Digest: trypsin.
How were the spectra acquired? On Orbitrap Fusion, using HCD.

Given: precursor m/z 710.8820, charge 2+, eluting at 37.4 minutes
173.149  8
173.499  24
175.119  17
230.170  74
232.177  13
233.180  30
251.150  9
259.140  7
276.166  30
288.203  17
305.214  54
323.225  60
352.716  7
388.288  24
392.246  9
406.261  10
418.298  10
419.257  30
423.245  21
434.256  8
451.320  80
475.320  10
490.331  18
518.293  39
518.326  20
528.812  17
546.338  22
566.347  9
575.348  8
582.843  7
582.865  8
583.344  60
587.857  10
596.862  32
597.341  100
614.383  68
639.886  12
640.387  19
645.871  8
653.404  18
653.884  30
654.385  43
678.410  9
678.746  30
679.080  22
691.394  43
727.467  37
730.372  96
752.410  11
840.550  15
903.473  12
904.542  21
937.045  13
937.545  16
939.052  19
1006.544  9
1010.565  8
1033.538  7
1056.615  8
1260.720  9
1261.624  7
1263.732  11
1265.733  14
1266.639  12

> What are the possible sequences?
1. [+304.2071]-TGLDPDLETR - 98%

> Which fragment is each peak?
mz,ion
175.119,y1 +R
276.166,y2 +T
518.293,y4 +LE
730.372,y6 +PD
406.261,b1 +[+304.2071]-T
691.394,b4 +GLD
903.473,b6 +PD
259.140,y2-NH3
305.214,intact tag

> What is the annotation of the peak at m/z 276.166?
What appears at m/z 276.166 is y2, namely the last 2 residues (TR), charge 1+.

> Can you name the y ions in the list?
y1, y2, y4 and y6.

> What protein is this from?
Alanine--tRNA ligase, mitochondrial (Aars2, D3ZX08), residues 173 to 182.

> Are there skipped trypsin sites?
No missed sites.